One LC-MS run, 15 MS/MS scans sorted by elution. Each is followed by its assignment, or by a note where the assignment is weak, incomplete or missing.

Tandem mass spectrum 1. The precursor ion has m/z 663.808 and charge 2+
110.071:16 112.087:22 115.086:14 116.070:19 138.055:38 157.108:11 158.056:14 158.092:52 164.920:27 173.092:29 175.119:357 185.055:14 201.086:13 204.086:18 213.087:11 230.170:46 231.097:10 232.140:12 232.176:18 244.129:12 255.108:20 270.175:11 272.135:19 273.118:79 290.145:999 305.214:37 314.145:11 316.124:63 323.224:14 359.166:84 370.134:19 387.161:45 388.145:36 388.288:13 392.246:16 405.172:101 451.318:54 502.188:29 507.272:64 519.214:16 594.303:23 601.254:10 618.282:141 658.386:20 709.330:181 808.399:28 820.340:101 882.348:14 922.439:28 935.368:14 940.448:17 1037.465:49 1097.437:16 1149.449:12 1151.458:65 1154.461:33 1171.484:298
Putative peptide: [TMTpro]-SDSDVNN[Deamidated]DR
ID confidence: high
Matched peaks:
imm(R-NH3): 112.087
y1-H2O: 157.108
y1-NH3: 158.092
y1: 175.119
y2-H2O: 272.135
y2-NH3: 273.118
y2: 290.145
intact tag: 305.214
y3-H2O: 387.161
y3-NH3: 388.145
b1: 392.246
y3: 405.172
y4-NH3: 502.188
b2: 507.272
y4: 519.214
b3: 594.303
y5-NH3: 601.254
y5: 618.282
b4: 709.330
b5: 808.399
y7: 820.340
b6: 922.439
y8: 935.368
b7: 1037.465

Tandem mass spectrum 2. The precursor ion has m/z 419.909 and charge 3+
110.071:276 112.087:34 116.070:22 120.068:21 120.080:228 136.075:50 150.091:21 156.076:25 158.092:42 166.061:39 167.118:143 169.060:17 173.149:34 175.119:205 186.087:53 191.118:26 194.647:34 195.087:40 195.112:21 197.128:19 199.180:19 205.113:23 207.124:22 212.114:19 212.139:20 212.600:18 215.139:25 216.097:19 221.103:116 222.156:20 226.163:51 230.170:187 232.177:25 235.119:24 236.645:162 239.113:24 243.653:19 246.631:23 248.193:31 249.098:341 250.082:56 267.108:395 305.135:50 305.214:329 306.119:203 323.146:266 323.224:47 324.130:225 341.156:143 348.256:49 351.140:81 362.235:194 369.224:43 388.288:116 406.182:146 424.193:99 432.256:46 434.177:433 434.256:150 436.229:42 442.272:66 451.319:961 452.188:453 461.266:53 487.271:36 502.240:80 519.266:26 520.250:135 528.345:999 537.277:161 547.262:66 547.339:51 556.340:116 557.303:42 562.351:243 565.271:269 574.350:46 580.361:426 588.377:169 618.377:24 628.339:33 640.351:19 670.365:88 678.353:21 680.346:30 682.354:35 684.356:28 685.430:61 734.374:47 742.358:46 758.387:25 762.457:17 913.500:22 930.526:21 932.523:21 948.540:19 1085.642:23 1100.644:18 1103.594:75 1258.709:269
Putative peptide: EHGQLLEK[TMTpro]
ID confidence: high
Matched peaks:
imm(H): 110.071
y1^2: 226.163
a2: 239.113
b2-H2O: 249.098
b2: 267.108
intact tag: 305.214
b3-H2O: 306.119
internal HGQ: 323.146
b3: 324.130
a4: 424.193
b4-H2O: 434.177
internal HGQL: 436.229
y1: 451.319
b4: 452.188
a5: 537.277
b5-H2O: 547.262
y2-H2O: 562.351
b5: 565.271
y2: 580.361
b6: 678.353

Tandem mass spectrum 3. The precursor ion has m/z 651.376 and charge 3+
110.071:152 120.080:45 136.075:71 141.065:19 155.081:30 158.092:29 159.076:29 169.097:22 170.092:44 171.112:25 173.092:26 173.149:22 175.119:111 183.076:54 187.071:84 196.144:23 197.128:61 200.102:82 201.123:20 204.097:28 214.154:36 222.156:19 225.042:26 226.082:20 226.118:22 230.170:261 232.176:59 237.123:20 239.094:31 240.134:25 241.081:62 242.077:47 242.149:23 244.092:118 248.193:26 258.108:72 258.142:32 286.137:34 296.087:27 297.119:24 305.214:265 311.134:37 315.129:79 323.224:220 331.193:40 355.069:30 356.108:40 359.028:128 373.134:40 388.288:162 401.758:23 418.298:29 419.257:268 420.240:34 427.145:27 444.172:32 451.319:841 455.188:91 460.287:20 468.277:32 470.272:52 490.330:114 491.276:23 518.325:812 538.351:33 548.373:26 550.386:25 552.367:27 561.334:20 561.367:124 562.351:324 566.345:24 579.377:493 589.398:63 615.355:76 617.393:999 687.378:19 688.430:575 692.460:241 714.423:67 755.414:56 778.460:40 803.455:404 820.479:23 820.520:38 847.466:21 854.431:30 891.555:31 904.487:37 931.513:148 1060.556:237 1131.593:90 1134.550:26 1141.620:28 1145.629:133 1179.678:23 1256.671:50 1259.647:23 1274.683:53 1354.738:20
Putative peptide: [TMTpro]-NVVADQEAQIQK[TMTpro] at M+1
ID confidence: high
Matched peaks:
internal AD-CO: 159.076
internal VA: 171.112
internal AD: 187.071
internal AQ: 200.102
internal QI-CO: 214.154
internal QI: 242.149
internal DQ: 244.092
internal QE: 258.108
internal VAD: 286.137
intact tag: 305.214
internal ADQ: 315.129
internal DQE: 373.134
b1: 419.257
internal ADQE: 444.172
y1: 451.319
a2: 490.330
b2: 518.325
y2-H2O: 561.367
y2-NH3: 562.351
y2: 579.377
a3: 589.398
b3: 617.393
b4: 688.430
y3: 692.460
b5: 803.455
y4: 820.520
y5: 891.555
b6: 931.513
b7: 1060.556
b8: 1131.593
b9: 1259.647

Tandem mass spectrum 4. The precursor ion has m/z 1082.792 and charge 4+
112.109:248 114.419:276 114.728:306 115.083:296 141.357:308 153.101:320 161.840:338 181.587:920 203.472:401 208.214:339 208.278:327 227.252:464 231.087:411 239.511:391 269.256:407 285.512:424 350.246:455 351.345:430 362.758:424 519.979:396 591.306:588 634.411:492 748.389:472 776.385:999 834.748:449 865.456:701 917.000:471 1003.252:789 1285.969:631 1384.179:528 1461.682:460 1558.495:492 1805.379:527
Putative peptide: [TMTpro]-TPTHEMFVGFSPSPVAQPHSSAGLN[Deamidated]VDFESVFGNK[TMTpro] at M+1
ID confidence: very low
Competing matches: [TMTpro]-TPTHEMFVGFSPSPVAQPHSSAGLNVDFESVFGN[Deamidated]K[TMTpro] at M+1 (very low); [TMTpro]-DEPAELDTNLPDPVFESILSGSFHLMSHPGRGGFQAR (very low)
Matched peaks, taking the likeliest candidate:
b24^2: 1384.179

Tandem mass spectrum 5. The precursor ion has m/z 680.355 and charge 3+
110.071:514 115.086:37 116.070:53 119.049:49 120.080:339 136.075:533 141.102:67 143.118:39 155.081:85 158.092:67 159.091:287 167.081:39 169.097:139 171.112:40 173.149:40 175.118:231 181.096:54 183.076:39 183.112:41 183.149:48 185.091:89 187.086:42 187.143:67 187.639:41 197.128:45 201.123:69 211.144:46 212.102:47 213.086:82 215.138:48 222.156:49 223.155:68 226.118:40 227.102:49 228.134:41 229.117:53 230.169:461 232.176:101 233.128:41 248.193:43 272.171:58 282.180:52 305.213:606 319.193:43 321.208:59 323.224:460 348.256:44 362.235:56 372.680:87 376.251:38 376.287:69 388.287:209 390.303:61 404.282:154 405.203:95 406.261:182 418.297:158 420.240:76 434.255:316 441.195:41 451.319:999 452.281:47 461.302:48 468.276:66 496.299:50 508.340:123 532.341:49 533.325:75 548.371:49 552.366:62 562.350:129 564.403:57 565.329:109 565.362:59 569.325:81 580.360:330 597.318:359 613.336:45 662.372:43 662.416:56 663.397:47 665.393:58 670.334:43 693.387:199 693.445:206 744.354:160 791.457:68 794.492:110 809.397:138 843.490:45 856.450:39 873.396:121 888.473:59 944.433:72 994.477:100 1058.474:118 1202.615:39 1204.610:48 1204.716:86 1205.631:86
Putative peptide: [TMTpro]-EYM[Oxidation]EANWTLEK[TMTpro] at M+1
ID confidence: high
Matched peaks:
imm(Y): 136.075
imm(W): 159.091
intact tag: 305.213
a1: 406.261
b1: 434.255
y1: 451.319
y2-H2O: 562.350
a2: 569.325
y2: 580.360
b2: 597.318
y3: 693.445
b3: 744.354
y4: 794.492
b4-CH4SO: 809.397
b4: 873.396
b5: 944.433
b6-CH4SO: 994.477
b6: 1058.474

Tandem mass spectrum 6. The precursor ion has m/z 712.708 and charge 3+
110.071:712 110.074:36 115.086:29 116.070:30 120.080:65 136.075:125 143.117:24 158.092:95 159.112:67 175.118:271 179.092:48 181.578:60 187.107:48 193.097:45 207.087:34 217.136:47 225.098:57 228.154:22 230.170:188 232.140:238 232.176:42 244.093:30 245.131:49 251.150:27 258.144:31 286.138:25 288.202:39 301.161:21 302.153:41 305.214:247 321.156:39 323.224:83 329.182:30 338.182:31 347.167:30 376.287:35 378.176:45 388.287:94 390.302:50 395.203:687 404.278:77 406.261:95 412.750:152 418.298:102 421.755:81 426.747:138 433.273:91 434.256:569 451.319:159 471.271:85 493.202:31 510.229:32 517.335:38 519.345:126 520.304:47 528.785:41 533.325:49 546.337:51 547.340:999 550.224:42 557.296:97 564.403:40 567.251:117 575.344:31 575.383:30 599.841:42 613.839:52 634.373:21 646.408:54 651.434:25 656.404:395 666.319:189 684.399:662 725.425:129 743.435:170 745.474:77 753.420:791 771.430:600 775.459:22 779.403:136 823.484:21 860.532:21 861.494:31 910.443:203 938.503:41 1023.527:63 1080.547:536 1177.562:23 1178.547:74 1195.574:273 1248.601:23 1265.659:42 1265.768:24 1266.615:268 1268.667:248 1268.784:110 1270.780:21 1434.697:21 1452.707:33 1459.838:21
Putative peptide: [TMTpro]-ELHSVAN[Deamidated]GIMLVGDGYR
ID confidence: high
Matched peaks:
imm(H): 110.071
imm(Y): 136.075
y1-NH3: 158.092
internal SV-CO: 159.112
y1: 175.118
internal SV: 187.107
internal HS-H2O: 207.087
internal IM-CO: 217.136
internal HS: 225.098
internal AN[Deamidated]G: 244.093
internal IM: 245.131
internal LH: 251.150
internal SVA: 258.144
internal VAN[Deamidated]: 286.138
internal GIM: 302.153
intact tag: 305.214
y2-NH3: 321.156
y2: 338.182
y3-NH3: 378.176
y3: 395.203
a1: 406.261
b5-H2O^2: 426.747
b1: 434.256
b6^2: 471.271
y4-NH3: 493.202
y4: 510.229
a2: 519.345
b7^2: 528.785
b2: 547.340
y5-NH3: 550.224
b8^2: 557.296
y5: 567.251
b9^2: 613.839
a3: 656.404
y6: 666.319
b3: 684.399
a4: 743.435
b4-H2O: 753.420
b4: 771.430
y7: 779.403
y8: 910.443
y9: 1023.527
y10: 1080.547
y11-H2O: 1177.562
y11-NH3: 1178.547
y11: 1195.574
y12-H2O: 1248.601
y12: 1266.615
y14-H2O: 1434.697
y14: 1452.707

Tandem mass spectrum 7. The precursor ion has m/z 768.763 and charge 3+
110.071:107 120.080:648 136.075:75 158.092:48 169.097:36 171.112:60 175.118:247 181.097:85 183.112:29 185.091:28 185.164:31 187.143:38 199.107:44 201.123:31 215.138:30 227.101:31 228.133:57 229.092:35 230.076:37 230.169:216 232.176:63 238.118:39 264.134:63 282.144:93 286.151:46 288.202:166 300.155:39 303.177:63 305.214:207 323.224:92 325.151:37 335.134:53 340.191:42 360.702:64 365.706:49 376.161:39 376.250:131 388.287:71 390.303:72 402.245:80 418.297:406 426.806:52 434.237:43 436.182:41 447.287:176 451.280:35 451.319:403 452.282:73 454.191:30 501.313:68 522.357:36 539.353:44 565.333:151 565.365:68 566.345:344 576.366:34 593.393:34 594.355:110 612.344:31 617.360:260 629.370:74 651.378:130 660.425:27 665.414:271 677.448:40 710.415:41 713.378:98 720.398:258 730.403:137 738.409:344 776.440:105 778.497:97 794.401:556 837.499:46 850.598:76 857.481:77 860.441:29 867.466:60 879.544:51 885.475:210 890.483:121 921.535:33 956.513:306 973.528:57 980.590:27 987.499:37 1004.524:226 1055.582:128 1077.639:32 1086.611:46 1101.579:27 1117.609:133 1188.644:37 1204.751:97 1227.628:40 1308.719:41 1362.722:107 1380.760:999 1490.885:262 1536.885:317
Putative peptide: [TMTpro]-AAFGSFAVN[Deamidated]GPTTLVDK[TMTpro]
ID confidence: high
Matched peaks:
imm(F): 120.080
internal PTT-H2O: 282.144
internal PTT: 300.155
intact tag: 305.214
b1: 376.250
b2: 447.287
y1: 451.319
y2: 566.345
b3: 594.355
b4: 651.378
y3: 665.414
a5: 710.415
b5-H2O: 720.398
b5: 738.409
y4: 778.497
a6: 857.481
b6-H2O: 867.466
y5: 879.544
b6: 885.475
b7: 956.513
y6: 980.590
b8: 1055.582
y7: 1077.639
b10: 1227.628

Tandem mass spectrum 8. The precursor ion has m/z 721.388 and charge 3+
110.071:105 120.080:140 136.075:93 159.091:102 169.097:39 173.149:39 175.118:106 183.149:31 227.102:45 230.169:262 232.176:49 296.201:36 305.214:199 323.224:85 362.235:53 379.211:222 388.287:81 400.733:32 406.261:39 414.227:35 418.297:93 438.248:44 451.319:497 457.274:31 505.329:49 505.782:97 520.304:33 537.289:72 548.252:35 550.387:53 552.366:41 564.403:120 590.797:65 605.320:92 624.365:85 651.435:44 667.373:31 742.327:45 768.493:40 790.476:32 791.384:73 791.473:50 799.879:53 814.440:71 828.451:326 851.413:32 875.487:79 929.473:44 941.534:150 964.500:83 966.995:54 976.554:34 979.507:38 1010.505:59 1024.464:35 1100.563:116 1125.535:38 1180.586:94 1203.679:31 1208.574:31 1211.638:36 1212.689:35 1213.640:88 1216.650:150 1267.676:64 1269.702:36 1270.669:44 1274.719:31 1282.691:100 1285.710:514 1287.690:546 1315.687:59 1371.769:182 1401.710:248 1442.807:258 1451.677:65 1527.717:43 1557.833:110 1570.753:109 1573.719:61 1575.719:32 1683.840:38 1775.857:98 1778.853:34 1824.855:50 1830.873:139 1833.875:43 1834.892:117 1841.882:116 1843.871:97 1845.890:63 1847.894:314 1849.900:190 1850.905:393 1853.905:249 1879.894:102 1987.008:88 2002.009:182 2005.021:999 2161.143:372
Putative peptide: unknown

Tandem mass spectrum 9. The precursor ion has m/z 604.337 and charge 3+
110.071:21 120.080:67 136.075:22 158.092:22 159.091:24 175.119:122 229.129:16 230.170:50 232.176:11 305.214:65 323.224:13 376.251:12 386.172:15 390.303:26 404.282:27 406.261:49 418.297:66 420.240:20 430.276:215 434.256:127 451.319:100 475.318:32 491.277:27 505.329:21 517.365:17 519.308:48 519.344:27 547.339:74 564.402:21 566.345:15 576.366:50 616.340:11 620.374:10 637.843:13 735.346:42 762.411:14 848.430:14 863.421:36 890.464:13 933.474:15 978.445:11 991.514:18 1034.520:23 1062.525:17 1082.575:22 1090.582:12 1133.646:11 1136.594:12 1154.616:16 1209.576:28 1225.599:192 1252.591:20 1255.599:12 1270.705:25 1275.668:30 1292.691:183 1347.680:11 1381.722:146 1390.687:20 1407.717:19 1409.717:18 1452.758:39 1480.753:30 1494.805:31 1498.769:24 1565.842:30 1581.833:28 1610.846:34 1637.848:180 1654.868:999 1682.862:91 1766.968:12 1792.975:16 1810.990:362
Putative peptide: [TMTpro]-VDQLTAQLADLAAR plus a sodium ion in place of a proton (+21.982 Da), site not determined
ID confidence: fairly high
Matched peaks:
y1-NH3: 158.092
y1: 175.119
y2-NH3: 229.129
intact tag: 305.214
b1: 404.282
y8-H2O^2: 420.240
y4: 430.276
y6: 616.340
b7: 1082.575
y12: 1270.705
b10: 1381.722
y13-NH3: 1390.687
y13: 1407.717
b11: 1494.805
b12: 1565.842
precursor: 1810.990

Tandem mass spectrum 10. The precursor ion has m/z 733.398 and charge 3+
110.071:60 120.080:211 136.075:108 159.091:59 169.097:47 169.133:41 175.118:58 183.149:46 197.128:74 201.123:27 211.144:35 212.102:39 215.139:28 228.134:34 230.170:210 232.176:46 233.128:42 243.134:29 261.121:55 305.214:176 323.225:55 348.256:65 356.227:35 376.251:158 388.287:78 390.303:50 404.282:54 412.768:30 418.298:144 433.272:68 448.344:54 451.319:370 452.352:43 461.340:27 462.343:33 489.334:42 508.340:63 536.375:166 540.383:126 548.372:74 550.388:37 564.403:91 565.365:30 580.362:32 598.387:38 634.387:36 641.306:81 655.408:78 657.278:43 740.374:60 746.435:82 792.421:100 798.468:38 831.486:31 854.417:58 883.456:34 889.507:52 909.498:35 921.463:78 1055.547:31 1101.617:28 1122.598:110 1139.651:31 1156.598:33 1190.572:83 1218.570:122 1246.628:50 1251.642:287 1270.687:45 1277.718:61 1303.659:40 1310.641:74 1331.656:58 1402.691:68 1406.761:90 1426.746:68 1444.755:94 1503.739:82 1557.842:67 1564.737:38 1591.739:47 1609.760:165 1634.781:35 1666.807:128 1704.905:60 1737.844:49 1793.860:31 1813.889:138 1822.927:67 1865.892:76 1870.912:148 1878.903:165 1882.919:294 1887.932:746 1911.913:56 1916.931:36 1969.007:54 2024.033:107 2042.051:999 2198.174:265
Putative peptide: no peptide assigned

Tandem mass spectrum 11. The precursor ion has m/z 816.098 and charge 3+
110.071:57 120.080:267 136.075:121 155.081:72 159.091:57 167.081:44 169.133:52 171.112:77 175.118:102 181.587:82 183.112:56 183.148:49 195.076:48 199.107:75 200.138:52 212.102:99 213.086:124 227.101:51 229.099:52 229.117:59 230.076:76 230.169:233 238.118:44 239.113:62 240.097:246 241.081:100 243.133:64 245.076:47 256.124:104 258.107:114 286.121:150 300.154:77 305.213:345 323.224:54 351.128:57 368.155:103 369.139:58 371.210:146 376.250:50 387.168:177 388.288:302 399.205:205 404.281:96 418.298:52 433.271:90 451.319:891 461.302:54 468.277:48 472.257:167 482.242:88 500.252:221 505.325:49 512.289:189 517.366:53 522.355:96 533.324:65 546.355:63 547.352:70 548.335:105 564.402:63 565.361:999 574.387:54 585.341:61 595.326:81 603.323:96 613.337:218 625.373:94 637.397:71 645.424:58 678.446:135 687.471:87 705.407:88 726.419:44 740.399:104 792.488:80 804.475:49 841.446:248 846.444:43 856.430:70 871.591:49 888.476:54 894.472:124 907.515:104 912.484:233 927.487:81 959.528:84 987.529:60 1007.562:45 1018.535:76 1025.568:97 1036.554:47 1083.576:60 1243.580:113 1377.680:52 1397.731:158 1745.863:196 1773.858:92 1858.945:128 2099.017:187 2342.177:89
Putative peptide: TPMGIILDALEQQEDNINK[TMTpro]
ID confidence: high
Matched peaks:
a2: 171.112
b2: 199.107
internal PMG: 286.121
internal LDA: 300.154
intact tag: 305.213
b4: 387.168
internal PMGI: 399.205
y1: 451.319
a5: 472.257
b5-H2O: 482.242
b5: 500.252
internal PMGII: 512.289
y2-H2O: 547.352
y2-NH3: 548.335
y2: 565.361
a6: 585.341
b6-H2O: 595.326
b6: 613.337
internal PMGIIL: 625.373
y3: 678.446
b7: 726.419
y4: 792.488
b8: 841.446
b9-H2O: 894.472
y5: 907.515
b9: 912.484
b10-H2O: 1007.562
b10: 1025.568
y6: 1036.554

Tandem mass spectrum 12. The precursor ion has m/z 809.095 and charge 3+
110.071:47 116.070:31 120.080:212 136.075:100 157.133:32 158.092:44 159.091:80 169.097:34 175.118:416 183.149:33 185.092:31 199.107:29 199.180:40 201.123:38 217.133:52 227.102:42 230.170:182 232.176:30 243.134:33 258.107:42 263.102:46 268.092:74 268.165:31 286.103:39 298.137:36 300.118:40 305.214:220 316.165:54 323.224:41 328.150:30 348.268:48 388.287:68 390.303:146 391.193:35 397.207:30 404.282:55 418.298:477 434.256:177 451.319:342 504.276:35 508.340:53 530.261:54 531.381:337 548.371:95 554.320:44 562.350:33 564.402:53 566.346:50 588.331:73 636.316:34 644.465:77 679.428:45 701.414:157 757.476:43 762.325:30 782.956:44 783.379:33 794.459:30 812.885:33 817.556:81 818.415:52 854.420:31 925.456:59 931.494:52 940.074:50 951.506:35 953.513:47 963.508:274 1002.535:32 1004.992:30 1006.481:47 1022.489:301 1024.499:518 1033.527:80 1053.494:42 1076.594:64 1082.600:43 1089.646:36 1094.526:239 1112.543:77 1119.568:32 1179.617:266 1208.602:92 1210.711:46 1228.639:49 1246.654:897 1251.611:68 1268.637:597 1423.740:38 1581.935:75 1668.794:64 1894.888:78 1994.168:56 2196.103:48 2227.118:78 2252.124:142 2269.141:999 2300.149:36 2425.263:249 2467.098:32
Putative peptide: [TMTpro]-LLPETPSDPFAIWQITDR with a sodium ion in place of a proton (+21.982 Da); the site is not settled
ID confidence: fairly high
Matched peaks:
imm(F): 120.080
y1-NH3: 158.092
imm(W): 159.091
y1: 175.118
intact tag: 305.214
internal PFA: 316.165
internal PET: 328.150
a1: 390.303
y3: 391.193
b1: 418.298
y4: 504.276
b2: 531.381
b4: 757.476
y6: 818.415
y7: 931.494
y8: 1002.535
b8: 1179.617
y10-H2O: 1228.639
y10: 1246.654
b10: 1423.740
y14: 1668.794
y16: 1894.888
precursor: 2425.263

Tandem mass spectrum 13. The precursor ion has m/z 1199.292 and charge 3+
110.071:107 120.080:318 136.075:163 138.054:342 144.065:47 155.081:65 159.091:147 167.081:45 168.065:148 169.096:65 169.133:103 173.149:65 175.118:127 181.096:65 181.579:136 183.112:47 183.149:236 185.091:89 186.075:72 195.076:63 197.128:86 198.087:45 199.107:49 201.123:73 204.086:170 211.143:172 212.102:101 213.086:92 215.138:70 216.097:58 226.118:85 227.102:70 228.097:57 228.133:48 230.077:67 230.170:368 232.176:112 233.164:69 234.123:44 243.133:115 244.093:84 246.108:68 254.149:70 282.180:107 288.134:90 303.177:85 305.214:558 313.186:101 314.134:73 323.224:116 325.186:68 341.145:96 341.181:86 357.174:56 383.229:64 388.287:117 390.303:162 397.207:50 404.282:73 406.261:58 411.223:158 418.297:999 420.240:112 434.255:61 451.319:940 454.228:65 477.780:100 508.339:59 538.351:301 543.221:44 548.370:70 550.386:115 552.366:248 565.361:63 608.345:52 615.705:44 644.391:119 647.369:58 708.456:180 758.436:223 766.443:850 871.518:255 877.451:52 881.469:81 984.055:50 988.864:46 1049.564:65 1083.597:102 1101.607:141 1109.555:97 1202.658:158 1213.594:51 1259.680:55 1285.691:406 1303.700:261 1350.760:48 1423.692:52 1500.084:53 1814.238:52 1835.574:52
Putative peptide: [TMTpro]-IPENLTETTPIAELTWELEGGNDPMSK[TMTpro] at M+2
ID confidence: fairly high
Matched peaks:
imm(W): 159.091
internal EGG: 244.093
internal PIA: 282.180
intact tag: 305.214
internal PEN: 341.145
internal ENL: 357.174
internal TPIA: 383.229
a1: 390.303
internal PIAE: 411.223
b1: 418.297
y1: 451.319
internal PENL: 454.228
y2: 538.351
b3: 644.391
b4: 758.436
y4: 766.443
b5: 871.518
y5: 881.469
b7-H2O: 1083.597
b7: 1101.607
y8: 1109.555
b8: 1202.658
b9-H2O: 1285.691
b9: 1303.700

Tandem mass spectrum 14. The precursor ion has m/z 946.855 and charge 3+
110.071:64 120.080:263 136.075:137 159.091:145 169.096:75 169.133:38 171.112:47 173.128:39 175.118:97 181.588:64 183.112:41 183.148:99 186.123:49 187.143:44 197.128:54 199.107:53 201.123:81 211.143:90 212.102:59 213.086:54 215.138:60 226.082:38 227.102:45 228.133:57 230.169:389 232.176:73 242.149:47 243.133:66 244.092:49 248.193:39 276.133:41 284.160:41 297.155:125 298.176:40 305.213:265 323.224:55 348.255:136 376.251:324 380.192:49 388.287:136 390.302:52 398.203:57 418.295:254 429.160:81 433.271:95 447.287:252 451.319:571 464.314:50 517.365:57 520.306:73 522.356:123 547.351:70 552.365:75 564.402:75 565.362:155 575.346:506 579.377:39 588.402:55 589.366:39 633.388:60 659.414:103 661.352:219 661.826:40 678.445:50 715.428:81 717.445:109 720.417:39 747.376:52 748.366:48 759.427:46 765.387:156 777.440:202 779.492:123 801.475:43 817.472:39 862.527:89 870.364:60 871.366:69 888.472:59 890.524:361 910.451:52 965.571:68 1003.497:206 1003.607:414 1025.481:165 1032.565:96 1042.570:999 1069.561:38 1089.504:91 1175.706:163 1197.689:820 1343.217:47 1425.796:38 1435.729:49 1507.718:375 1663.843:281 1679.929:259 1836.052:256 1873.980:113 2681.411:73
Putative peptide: [TMTpro]-AAQPTDDPLSLLDPLWTLNK[TMTpro] + a sodium ion in place of a proton (+21.982 Da) (site open)
ID confidence: fairly high
Matched peaks:
imm(W): 159.091
internal AQP: 297.155
internal PLS: 298.176
intact tag: 305.213
a1: 348.255
b1: 376.251
internal AQPT: 398.203
internal PTDD: 429.160
b2: 447.287
y1: 451.319
a3: 547.351
y2: 565.362
b3: 575.346
internal PLSLLD[Cation:Na]: 661.352
y3: 678.445
y4: 779.492
b6: 888.472
y5: 965.571
b7: 1003.497
y7: 1175.706
y9: 1425.796
b13: 1663.843
y13: 1836.052
b15: 1873.980

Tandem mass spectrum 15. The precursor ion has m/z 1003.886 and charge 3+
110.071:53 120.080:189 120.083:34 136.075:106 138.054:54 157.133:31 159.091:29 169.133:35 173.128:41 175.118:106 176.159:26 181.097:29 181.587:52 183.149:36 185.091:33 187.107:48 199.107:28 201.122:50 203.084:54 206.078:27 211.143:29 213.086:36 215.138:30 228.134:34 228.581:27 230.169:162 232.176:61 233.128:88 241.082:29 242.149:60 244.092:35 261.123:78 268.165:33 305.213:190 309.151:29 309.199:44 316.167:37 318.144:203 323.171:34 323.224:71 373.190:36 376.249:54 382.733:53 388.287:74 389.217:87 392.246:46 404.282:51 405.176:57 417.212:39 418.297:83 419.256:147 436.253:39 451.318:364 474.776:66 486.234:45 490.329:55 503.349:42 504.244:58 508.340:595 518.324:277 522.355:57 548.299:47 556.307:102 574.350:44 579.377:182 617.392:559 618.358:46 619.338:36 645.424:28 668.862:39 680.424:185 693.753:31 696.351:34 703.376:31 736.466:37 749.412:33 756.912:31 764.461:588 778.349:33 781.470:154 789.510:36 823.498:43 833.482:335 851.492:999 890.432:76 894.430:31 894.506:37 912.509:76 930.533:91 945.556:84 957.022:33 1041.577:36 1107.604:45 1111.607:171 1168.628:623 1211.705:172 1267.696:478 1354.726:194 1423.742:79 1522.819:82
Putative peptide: [TMTpro]-NVVFSPYGVSSVLAMLQMTTAGK[TMTpro] at M+1
ID confidence: high
Matched peaks:
imm(F): 120.080
imm(Y): 136.075
internal SP: 185.091
internal VS: 187.107
internal AM: 203.084
internal PY-CO: 233.128
internal LQ: 242.149
internal PY: 261.123
intact tag: 305.213
internal LAM: 316.167
internal PYG: 318.144
internal MLQ: 373.190
internal SPYG: 405.176
internal PYGV: 417.212
b1: 419.256
y1: 451.318
a2: 490.329
internal PYGVS: 504.244
y2: 508.340
b2: 518.324
y3: 579.377
b3: 617.392
y4: 680.424
a4: 736.466
b4: 764.461
y5: 781.470
a5: 823.498
b5-H2O: 833.482
b5: 851.492
y6-H2O: 894.506
y6: 912.509
b6-H2O: 930.533
b7: 1111.607
b8: 1168.628
b9: 1267.696
b10: 1354.726
b11-H2O: 1423.742
b12-H2O: 1522.819

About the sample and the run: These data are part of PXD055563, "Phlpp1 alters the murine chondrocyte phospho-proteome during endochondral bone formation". The sample material stems from Mus musculus. Sample conditions: material: chondrocytes; extract: total protein (unenriched); fraction: 11. Peptides were produced with trypsin as the protease. The instrument in this experiment was Orbitrap Fusion Lumos.